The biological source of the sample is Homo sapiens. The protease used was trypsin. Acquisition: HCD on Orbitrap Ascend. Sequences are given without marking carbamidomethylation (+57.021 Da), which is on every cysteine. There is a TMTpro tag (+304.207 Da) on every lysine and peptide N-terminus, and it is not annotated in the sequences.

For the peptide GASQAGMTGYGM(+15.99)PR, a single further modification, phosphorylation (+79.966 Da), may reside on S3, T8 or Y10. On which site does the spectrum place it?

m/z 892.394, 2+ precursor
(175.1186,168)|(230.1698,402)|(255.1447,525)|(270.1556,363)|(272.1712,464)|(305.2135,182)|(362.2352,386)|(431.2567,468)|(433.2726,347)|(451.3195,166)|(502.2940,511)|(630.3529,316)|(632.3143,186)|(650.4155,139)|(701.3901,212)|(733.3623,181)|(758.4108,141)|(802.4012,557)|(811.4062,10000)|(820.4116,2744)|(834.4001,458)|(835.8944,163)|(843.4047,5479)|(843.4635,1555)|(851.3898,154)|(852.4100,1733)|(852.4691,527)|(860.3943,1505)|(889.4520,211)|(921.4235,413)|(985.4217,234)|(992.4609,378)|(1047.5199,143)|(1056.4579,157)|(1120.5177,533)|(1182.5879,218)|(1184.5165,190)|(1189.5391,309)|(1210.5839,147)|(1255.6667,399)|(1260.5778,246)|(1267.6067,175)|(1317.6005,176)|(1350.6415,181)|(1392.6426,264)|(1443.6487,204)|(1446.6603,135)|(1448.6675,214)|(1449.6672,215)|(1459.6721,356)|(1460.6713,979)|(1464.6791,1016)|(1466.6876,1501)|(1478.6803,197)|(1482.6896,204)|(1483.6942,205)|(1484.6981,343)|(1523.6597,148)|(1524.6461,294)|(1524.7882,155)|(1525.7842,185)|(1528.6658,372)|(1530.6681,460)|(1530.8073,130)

Checked against y9 at 985.4217, y10 at 1056.4579 and y11 at 1184.5165: S3 fits, no fit for T8. Looking at y9 at 985.4217, y10 at 1056.4579 and y11 at 1184.5165, the match is with S3, not with Y10. Result: site S3, GAS(+79.97)QAGMTGYGM(+15.99)PR.

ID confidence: secure, 99%
Ion assignments: 175.12 is y1, 272.17 is y2, 985.42 is y9, 1056.46 is y10, 1184.52 is y11, 362.24 is b1, 433.27 is b2, 255.14 is y2-NH3, 632.31 is y6-CH4SO, 733.36 is y7-CH4SO, 921.42 is y9-CH4SO, 992.46 is y10-CH4SO, 1120.52 is y11-CH4SO, 502.29 is b3-H3PO4, 630.35 is b4-H3PO4, 701.39 is b5-H3PO4, 758.41 is b6-H3PO4, 889.45 is b7-H3PO4, 1047.52 is b9-H3PO4, 1210.58 is b10-H3PO4, 1267.61 is b11-H3PO4, 843.40 is prec-H3PO4^2, 860.39 is prec-CH4SO^2, 305.21 is intact tag